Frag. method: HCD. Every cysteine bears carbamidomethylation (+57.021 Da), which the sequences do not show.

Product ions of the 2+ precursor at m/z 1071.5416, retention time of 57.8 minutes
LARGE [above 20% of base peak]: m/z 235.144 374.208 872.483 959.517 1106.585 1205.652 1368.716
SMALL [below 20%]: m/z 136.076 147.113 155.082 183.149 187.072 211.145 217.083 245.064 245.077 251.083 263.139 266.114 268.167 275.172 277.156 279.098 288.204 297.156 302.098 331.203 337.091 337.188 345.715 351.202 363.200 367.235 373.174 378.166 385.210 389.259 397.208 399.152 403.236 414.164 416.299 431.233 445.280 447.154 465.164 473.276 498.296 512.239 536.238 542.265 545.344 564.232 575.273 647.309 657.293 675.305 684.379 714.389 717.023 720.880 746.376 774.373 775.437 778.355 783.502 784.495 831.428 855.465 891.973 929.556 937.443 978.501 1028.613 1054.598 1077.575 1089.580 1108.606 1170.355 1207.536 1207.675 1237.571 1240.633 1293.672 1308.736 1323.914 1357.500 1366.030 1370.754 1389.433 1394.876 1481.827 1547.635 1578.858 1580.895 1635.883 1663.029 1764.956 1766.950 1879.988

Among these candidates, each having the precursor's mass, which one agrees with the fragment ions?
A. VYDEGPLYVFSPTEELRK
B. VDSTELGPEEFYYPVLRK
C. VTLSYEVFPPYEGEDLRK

Choice A (VYDEGPLYVFSPTEELRK). The b and y ions that match come to 17 for A, 3 for B and 2 for C.

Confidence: almost certain
Fragment matches: 136.076 -> imm(Y) | 147.113 -> y1 | 155.082 -> internal GP | 183.149 -> internal PL-CO | 187.072 -> internal EG | 211.145 -> internal PL | 217.083 -> internal DE-CO | 235.144 -> a2 | 245.077 -> internal DE | 263.139 -> b2 | 268.167 -> internal GPL | 277.156 -> internal LY | 279.098 -> internal YD | 302.098 -> internal DEG | 374.208 -> internal PLY | 378.166 -> b3 | 397.208 -> internal EGPL | 399.152 -> internal DEGP | 416.299 -> y3 | 431.233 -> internal GPLY | 465.164 -> internal YDEG | 473.276 -> internal PLYV | 536.238 -> a5 | 545.344 -> y4 | 564.232 -> b5 | 746.376 -> a7 | 774.373 -> b7 | 775.437 -> y6 | 855.465 -> y7-NH3 | 872.483 -> y7 | 937.443 -> b8 | 959.517 -> y8 | 1106.585 -> y9 | 1205.652 -> y10 | 1368.716 -> y11 | 1481.827 -> y12 | 1578.858 -> y13 | 1635.883 -> y14